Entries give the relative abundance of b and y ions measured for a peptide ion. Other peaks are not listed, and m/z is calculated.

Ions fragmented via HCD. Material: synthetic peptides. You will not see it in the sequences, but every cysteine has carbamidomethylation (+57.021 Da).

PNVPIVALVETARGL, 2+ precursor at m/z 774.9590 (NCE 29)
1451.858/1% y14
1337.815/4% y13
1238.747/100% y12
1141.694/5% y11
1028.610/12% y10
929.541/14% y9
858.504/6% y8
804.498/1% b8
745.420/7% y7
691.414/2% b7
680.901/2% b13(2+)
669.411/3% y13(2+)
646.352/6% y6
620.377/7% b6
619.877/8% y12(2+)
521.308/3% b5
517.309/3% y5
408.224/3% b4
311.171/55% b3
212.103/70% b2
189.123/2% y2
132.102/4% y1

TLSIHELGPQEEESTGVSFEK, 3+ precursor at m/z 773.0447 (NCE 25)
1241.553/19% y11
1205.616/15% b11
1112.511/32% y10
1076.573/42% b10
1051.997/27% y19(2+)
983.468/44% y9
854.425/61% y8
851.462/40% b8
794.441/30% b7
767.393/100% y7
733.836/19% y13(2+)
732.354/21% b13(2+)
681.357/24% b6
667.833/32% b12(2+)
666.346/49% y6
609.324/16% y5
603.312/31% b11(2+)
552.314/12% b5
538.790/15% b10(2+)
510.256/36% y4
423.224/12% y3
276.155/9% y2
215.139/33% b2
147.113/15% y1

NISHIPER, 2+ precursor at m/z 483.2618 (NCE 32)
851.473/1% y7
791.405/1% b7
738.389/100% y6
662.362/1% b6
651.357/32% y5
565.309/5% b5
514.298/39% y4
452.225/10% b4
426.240/7% y7(2+)
401.214/72% y3
369.698/37% y6(2+)
326.182/19% y5(2+)
315.166/4% b3
304.162/1% y2
228.134/19% b2
175.119/16% y1

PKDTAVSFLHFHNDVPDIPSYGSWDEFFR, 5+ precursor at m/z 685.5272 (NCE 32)
1708.844/1% b15
1390.606/5% y11
1293.553/7% y10
1206.521/7% y9
1109.550/3% b20(2+)
1096.579/2% b10
1043.458/36% y8
1017.508/44% b18(2+)
986.437/21% y7
960.966/58% b17(2+)
959.520/4% b9
903.452/3% b16(2+)
899.405/32% y6
854.926/63% b15(2+)
846.436/8% b8
805.392/29% b14(2+)
752.349/2% y12(2+)
747.878/3% b13(2+)
713.325/100% y5
711.025/4% b19(3+)
699.367/3% b7
695.807/7% y11(2+)
690.857/5% b12(2+)
678.674/6% b18(3+)
640.979/40% b17(3+)
612.335/11% b6
603.764/2% y9(2+)
602.637/2% b16(3+)
598.298/52% y4
570.286/18% b15(3+)
548.793/2% b10(2+)
537.263/69% b14(3+)
498.921/2% b13(3+)
493.722/3% y7(2+)
469.256/34% y3
450.206/11% y6(2+)
357.166/1% y5(2+)
350.187/1% b7(2+)
341.182/7% b3
322.187/20% y2
226.155/17% b2
175.119/23% y1

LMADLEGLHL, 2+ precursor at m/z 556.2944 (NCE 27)
998.498/15% y9
980.487/1% b9
867.457/100% y8
796.420/20% y7
730.344/1% b7
681.393/11% y6
673.323/1% b6
568.309/10% y5
544.280/1% b5
499.752/6% y9(2+)
490.747/1% b9(2+)
439.266/9% y4
434.232/1% y8(2+)
431.196/5% b4
382.245/1% y3
341.200/1% y6(2+)
316.169/5% b3
269.161/11% y2
245.132/31% b2
132.102/1% y1

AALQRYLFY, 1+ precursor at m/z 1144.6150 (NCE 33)
1002.541/15% y7
963.541/79% b8
889.457/13% y6
816.473/27% b7
761.398/10% y5
703.389/25% b6
540.325/100% b5
384.224/23% b4
329.150/12% y2
256.166/21% b3

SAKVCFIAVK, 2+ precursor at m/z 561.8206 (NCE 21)
976.528/25% b9
964.565/11% y8
877.460/21% b8
836.470/71% y7
806.423/8% b7
737.401/42% y6
693.339/3% b6
577.371/3% y5
546.270/4% b5
518.305/11% y9(2+)
482.786/100% y8(2+)
439.234/10% b8(2+)
386.240/29% b4
317.218/16% y3
287.171/16% b3
246.181/14% y2
159.076/5% b2
147.113/23% y1

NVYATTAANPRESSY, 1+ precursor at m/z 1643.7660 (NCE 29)
1462.692/14% b14
1375.660/14% b13
1288.628/22% b12
1159.585/18% b11
1095.506/19% y10
994.459/23% y9
923.422/15% y8
906.432/14% b9
852.385/11% y7
738.342/100% y6
377.182/8% b3

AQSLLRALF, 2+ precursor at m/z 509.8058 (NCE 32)
947.567/1% y8
853.525/5% b8
819.509/100% y7
740.441/7% b7
732.477/15% y6
669.404/3% b6
619.393/17% y5
506.309/8% y4
474.287/1% y8(2+)
370.724/1% b7(2+)
335.206/2% b6(2+)
287.135/6% b3
279.170/2% y2
200.103/27% b2
166.086/10% y1

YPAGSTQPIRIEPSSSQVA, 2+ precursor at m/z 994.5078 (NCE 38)
1727.892/21% y17
1656.855/29% y16
1599.834/12% y15
1512.802/16% y14
1411.754/19% y13
1313.685/50% b12
1283.695/88% y12
1186.643/6% y11
1184.642/6% b11
1073.559/20% y10
1071.558/19% b10
915.457/6% b9
836.420/5% b16(2+)
749.388/5% b14(2+)
705.320/18% b7
675.331/21% y7
657.346/12% b12(2+)
476.214/9% b5
389.182/28% b4
332.160/32% b3
261.123/100% b2
189.123/19% y2

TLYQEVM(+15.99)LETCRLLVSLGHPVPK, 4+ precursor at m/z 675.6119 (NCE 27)
1097.590/16% y19(2+)
1033.068/9% y18(2+)
983.534/11% y17(2+)
933.552/9% y9
910.017/11% y16(2+)
853.475/9% y15(2+)
834.483/13% y8
829.103/100% y21(3+)
788.953/9% y14(2+)
774.748/27% y20(3+)
747.451/5% y7
738.429/3% y13(2+)
734.372/2% b6
732.062/29% y19(3+)
689.048/16% y18(3+)
656.025/11% y17(3+)
634.367/9% y6
607.013/4% y16(3+)
577.346/3% y5
569.319/4% y15(3+)
526.305/3% y14(3+)
506.261/3% b4
440.287/8% y4
417.745/4% y8(2+)
378.202/10% b3
289.176/2% y5(2+)
244.166/16% y2
215.139/56% b2

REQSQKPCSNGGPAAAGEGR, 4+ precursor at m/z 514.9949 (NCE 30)
784.865/10% b15(2+)
749.347/38% b14(2+)
665.302/100% b12(2+)
631.316/19% y7
629.300/13% b5
560.279/39% y6
489.242/45% y5
424.863/11% b11(3+)
418.204/47% y4
364.688/5% y8(2+)
232.140/13% y2

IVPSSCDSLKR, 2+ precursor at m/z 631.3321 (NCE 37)
1049.504/100% y9
952.452/90% y8
865.420/55% y7
778.388/17% y6
618.357/17% y5
574.790/3% y10(2+)
525.256/97% y9(2+)
503.330/37% y4
476.729/23% y8(2+)
433.213/14% y7(2+)
416.298/3% y3
389.697/5% y6(2+)
303.214/5% y2
213.160/15% b2
175.119/30% y1

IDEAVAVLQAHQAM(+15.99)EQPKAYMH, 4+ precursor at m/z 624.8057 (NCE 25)
1034.509/8% y18(2+)
984.975/24% y17(2+)
949.456/11% y16(2+)
899.922/20% y15(2+)
843.380/19% y14(2+)
795.044/60% y21(3+)
779.350/10% y13(2+)
756.702/55% y20(3+)
747.375/4% b14(2+)
746.365/13% y6
743.832/7% y12(2+)
713.687/48% y19(3+)
690.008/71% y18(3+)
656.985/100% y17(3+)
633.306/20% y16(3+)
611.273/3% y10(2+)
600.284/23% y15(3+)
599.304/3% b6
528.266/9% b5
519.903/2% y13(3+)
502.237/2% y8(2+)
496.224/2% y12(3+)
429.198/21% b4
358.161/16% b3
229.118/53% b2
156.077/22% y1